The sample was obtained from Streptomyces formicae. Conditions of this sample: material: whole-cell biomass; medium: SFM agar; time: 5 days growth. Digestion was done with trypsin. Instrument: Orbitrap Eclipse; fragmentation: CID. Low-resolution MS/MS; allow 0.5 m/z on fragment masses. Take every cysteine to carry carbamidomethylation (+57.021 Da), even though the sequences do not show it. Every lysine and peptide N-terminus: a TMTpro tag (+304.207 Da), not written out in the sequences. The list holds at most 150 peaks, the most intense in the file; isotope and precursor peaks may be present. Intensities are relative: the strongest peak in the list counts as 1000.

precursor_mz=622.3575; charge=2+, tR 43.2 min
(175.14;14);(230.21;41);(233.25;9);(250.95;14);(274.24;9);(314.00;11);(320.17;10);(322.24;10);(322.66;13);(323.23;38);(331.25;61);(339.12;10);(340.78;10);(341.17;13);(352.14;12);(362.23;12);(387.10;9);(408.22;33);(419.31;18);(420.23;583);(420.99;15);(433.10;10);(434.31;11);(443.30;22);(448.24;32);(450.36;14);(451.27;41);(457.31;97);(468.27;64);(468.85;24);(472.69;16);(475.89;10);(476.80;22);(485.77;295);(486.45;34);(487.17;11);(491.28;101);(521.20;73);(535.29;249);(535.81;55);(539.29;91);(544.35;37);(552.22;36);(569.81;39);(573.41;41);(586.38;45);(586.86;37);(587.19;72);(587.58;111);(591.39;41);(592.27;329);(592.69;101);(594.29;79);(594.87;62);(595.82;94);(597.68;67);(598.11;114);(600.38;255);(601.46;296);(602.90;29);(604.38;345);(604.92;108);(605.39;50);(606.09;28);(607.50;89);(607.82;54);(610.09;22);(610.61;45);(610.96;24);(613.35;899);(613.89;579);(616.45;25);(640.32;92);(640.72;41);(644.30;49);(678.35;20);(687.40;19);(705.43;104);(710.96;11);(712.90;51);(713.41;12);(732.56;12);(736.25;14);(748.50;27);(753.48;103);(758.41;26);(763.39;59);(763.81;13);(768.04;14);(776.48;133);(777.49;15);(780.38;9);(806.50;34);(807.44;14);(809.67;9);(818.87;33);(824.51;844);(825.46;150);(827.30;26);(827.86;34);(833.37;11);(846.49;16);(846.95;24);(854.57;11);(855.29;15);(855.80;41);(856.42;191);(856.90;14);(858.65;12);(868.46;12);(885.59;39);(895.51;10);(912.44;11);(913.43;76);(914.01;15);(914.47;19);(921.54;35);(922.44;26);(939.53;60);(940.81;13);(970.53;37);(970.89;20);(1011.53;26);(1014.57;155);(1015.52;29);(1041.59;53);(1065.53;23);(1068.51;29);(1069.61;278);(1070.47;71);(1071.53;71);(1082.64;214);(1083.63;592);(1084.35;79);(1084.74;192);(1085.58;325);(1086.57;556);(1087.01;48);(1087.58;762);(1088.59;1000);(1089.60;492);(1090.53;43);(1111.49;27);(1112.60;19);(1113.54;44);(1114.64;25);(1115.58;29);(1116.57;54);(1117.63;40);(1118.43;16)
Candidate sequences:
1) DALTAHGVR (confident, 99%)
Chemical formula: C47[13C]7H91N15[15N]2O16
Theoretical neutral mass: 1242.7005 Da
Error: -0.1 ppm
Intensity explained: 34%
Precursor neutral mass: 1242.700 Da
Stretches of unproven order: none
Assignments: y3+ = 331.25, b1+ = 420.23, y4-NH3+ = 451.27, b6++ = 457.31, y4+ = 468.27, b7++ = 485.77, b2+ = 491.28, b8++ = 535.29, y5+ = 539.29, b3-H2O+ = 586.38, b3+ = 604.38, p-H2O++ = 613.35, y6+ = 640.32, b4+ = 705.43, a5+ = 748.50, y7+ = 753.48, b5-H2O+ = 758.41, b5+ = 776.48, b5+ isotope = 777.49, y8-H2O+ = 806.50, y8+ = 824.51, y8+ isotope = 825.46, b6+ = 913.43, b7+ = 970.53, a8+ = 1041.59, b8+ = 1069.61, b8+ isotope = 1070.47